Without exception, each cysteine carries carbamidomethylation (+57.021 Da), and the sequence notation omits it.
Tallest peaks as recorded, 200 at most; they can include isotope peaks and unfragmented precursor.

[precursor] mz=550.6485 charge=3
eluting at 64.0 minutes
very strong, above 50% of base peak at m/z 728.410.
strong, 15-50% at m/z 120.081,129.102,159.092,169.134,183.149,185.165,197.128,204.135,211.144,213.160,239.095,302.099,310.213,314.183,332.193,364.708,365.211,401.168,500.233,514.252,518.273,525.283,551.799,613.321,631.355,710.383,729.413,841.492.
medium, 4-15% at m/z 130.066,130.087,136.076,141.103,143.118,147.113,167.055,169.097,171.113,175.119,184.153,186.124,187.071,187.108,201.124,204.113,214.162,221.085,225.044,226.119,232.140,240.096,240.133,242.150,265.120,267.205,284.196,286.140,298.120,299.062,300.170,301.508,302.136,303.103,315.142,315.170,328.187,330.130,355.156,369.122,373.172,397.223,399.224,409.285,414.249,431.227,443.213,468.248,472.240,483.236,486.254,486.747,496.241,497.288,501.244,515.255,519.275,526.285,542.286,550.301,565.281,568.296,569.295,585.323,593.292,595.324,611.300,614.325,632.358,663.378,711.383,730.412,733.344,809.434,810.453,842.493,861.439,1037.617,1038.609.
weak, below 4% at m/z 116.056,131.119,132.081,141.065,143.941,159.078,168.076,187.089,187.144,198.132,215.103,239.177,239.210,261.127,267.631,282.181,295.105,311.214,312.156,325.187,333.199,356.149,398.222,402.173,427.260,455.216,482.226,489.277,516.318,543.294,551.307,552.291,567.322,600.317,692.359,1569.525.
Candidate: IVADDVPVLPLWQGK 99%
PTMs: none
Molecular formula: C78H124N18O21
Calculated mass: 1648.9188 Da
Share of listed intensity explained: 66%
Cleavages seen: 12 of 14
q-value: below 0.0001
Measured neutral mass: 1648.924 Da
Residues whose order the peaks leave open: I1-V2, P7-V8
Annotation: y1 = 147.113; y2 = 204.135; y3 = 332.193; y4 = 518.273; y5 = 631.355; y6 = 728.410; y6++ = 364.708; y7 = 841.492; y9 = 1037.617; b2 = 213.160; b3 = 284.196; b4 = 399.224; b5 = 514.252; b6 = 613.321; b8 = 809.434; y1-H2O = 129.102; y1-NH3 = 130.087; y2-H2O = 186.124; y2-NH3 = 187.108; y3-H2O = 314.183; y3-NH3 = 315.170; y4-NH3 = 501.244; b5-H2O = 496.241; b7-H2O = 692.359; a2 = 185.165; a5 = 486.254; a6 = 585.323; int VA-CO = 143.118; int AD-CO = 159.078; int VP-CO = 169.134; int VA = 171.113; int LP-CO = 183.149; int AD = 187.071; int VP = 197.128; int LP = 211.144; int DV = 215.103; int VAD = 286.140; int LW = 300.170; int ADD = 302.099; int PVL = 310.213; int DVP = 312.156; int DDV = 330.130; int PLW = 397.223; int VADD = 401.168; int PLWQ = 525.283; imm W = 159.092; int LP-CO 13C = 184.153; int VP 13C = 198.132; b2 13C = 214.162; int ADD 13C = 303.103; int PVL 13C = 311.214; y3 13C = 333.199; y6++ 13C = 365.211; int VADD 13C = 402.173; b5 13C = 515.255; y4 13C = 519.275; int PLWQ 13C = 526.285; b6 13C = 614.325; y5 13C = 632.358; y6 13C = 729.413; y6 13C2 = 730.412; y7 13C = 842.493

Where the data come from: Sample: Streptomyces peucetius subsp. caesius. enzyme=trypsin. The measurements used Q Exactive HF as the mass spectrometer and HCD for fragmentation.